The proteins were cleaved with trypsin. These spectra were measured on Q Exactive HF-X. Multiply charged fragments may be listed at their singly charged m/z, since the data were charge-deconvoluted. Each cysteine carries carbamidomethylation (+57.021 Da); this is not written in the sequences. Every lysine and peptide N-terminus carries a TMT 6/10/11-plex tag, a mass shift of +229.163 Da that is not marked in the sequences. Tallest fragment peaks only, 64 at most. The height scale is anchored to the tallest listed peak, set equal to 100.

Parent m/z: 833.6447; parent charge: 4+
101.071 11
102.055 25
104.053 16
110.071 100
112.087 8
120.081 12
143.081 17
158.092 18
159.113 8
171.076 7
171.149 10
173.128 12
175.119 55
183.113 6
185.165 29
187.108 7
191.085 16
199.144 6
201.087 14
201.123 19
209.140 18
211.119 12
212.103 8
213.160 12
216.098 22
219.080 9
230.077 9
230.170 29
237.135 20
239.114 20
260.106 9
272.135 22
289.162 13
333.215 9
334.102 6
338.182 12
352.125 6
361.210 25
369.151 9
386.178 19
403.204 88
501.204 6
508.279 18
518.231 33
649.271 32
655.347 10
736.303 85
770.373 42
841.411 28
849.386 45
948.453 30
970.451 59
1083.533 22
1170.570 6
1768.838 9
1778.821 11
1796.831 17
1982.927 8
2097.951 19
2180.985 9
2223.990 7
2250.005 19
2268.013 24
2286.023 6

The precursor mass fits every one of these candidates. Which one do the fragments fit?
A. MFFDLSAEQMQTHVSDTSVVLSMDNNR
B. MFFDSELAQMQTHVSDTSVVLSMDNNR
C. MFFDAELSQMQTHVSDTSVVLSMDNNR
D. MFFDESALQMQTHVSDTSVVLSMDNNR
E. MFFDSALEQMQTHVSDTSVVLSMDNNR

Choice C (MFFDAELSQMQTHVSDTSVVLSMDNNR). b and y ions with a match: 13 for A, 13 for B, 16 for C, 13 for D and 13 for E.

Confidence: 99%
Fragment matches:
  101.07 imm(Q)
  102.06 imm(E)
  104.05 imm(M)
  110.07 imm(H)
  112.09 imm(R-NH3)
  120.08 imm(F)
  158.09 y1-NH3
  159.11 internal VS-CO
  171.15 internal VV-CO
  173.13 internal LS-CO
  175.12 y1
  183.11 internal LS-H2O
  185.17 internal VL-CO
  187.11 internal VS
  191.09 internal SM-CO
  199.14 internal VV
  201.09 internal AE
  201.12 internal LS
  209.14 internal HV-CO
  211.12 internal TH-CO
  213.16 internal VL
  216.10 internal SQ
  219.08 internal SM
  230.08 internal DN
  230.17 cleaved tag
  237.14 internal HV
  239.11 internal TH
  260.11 internal QM
  272.14 y2-NH3
  289.16 y2
  333.22 a1
  338.18 internal THV
  361.21 b1
  386.18 y3-NH3
  403.20 y3
  501.20 y4-NH3
  508.28 b2
  518.23 y4
  649.27 y5
  655.35 b3
  736.30 y6
  770.37 b4
  841.41 b5
  849.39 y7
  948.45 y8
  970.45 b6
  1083.53 b7
  1170.57 b8
  1778.82 b13-NH3
  2180.99 b17-NH3
  2268.01 b18-NH3